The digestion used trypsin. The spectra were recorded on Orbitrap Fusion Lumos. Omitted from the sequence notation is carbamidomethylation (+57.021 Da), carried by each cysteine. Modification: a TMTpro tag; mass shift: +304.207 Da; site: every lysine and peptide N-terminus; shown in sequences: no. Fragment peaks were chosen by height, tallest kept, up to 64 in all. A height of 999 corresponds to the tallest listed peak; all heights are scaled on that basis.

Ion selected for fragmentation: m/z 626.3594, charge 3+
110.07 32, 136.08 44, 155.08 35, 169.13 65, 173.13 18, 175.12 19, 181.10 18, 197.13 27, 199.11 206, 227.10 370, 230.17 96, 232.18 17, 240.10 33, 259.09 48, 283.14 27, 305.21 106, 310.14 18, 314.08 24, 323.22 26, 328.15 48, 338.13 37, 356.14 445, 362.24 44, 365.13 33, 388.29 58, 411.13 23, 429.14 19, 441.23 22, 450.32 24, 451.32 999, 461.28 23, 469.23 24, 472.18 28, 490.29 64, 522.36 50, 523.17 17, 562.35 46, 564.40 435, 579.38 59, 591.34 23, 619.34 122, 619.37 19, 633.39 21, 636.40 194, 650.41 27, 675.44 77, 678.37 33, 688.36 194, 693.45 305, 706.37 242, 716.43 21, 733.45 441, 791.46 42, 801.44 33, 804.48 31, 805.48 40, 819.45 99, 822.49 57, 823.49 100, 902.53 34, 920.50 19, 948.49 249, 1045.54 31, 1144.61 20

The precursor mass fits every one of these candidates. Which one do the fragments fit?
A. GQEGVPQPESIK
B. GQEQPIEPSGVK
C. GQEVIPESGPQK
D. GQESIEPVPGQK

The answer is D, GQESIEPVPGQK.

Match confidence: 99%
Labelled peaks: 451.32 y1 | 579.38 y2 | 636.40 y3 | 733.45 y4 | 362.24 b1 | 490.29 b2 | 619.34 b3 | 706.37 b4 | 819.45 b5 | 948.49 b6 | 1045.54 b7 | 1144.61 b8 | 562.35 y2-NH3 | 619.37 y3-NH3 | 716.43 y4-NH3 | 688.36 b4-H2O | 801.44 b5-H2O | 591.34 a3 | 678.37 a4 | 791.46 a5 | 920.50 a6 | 155.08 internal PG | 169.13 internal PV-CO | 197.13 internal PV | 199.11 internal EP-CO | 227.10 internal EP | 283.14 internal PGQ | 305.21 tag ion